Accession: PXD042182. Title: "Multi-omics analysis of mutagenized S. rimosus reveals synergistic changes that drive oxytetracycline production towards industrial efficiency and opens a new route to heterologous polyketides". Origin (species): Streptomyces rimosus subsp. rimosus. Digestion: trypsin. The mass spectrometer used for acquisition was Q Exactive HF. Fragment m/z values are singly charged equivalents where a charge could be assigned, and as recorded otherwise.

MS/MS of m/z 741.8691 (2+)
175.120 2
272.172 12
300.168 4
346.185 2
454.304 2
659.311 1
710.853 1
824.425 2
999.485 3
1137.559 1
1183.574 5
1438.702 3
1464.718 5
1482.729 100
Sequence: [+42.0106]-TRPSPATAPSEGNR [fairly confident]
PTMs: acetylation on the N-terminus
Chemical formula: C60H99N21O23
Calculated monoisotopic mass: 1481.7223 Da
Backbone bonds with an ion: 5 of 13
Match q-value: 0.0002
Species: Streptomyces rimosus
Stretches of unproven order: T1-R2, P3-S4, P5-A8, P9-E11, G12-N13
Peak assignments: y1 = 175.120 | a2 = 272.172 | b2 = 300.168 | y3 = 346.185 | y6 = 659.311 | b8 = 824.425 | y10 = 999.485 | b11 = 1137.559 | y12 = 1183.574 | precursor = 1482.729